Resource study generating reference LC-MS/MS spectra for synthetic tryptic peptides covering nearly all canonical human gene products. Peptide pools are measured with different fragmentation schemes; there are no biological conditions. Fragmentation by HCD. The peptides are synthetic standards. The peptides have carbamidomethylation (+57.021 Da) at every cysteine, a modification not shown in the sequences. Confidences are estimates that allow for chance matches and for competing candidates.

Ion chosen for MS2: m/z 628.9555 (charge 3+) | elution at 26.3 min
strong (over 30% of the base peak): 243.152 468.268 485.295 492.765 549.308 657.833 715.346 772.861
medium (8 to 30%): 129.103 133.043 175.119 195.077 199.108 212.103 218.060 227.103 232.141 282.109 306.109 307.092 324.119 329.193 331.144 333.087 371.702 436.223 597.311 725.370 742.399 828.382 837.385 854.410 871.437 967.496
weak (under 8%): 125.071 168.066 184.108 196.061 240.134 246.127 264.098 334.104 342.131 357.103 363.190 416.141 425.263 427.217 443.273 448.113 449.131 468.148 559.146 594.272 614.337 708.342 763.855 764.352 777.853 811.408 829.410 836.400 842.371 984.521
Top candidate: NPEDDGCLLEQEPRGR
How sure: 0.99
Not ruled out: n/a
Modifications: only the fixed ones; Monoisotopic mass: 1883.8432 Da; Matched intensity: 79%; Backbone bonds with an ion: 12 of 15
Matched peaks: y11(2+) 657.83; y12(2+) 715.35; y8(2+) 492.77; y9(2+) 549.31; y4 485.30; y4-NH3 468.27; y4(2+) 243.15; y13(2+) 772.86; b2-NH3 195.08; y7-NH3 854.41; y6(2+) 371.70; y14(2+) 837.39; y7(2+) 436.22; internal-PE-CO 199.11; y6-NH3 725.37; y14-H2O(2+) 828.38; y8-NH3 967.50; y2 232.14; Imm-C(cam) 133.04; internal-GC 218.06; y1 175.12; internal-GCL 331.14; b3-NH3 324.12; y5-NH3 597.31; internal-DGC 333.09; b2 212.10; y7 871.44; internal-PE 227.10; y6 742.40; y13-NH3(2+) 764.35; internal-PED 342.13; a2 184.11; y6-NH3(2+) 363.19; y13-H2O(2+) 763.86; y8 984.52; internal-DDGC 448.11; y7-H2O(2+) 427.22; y5 614.34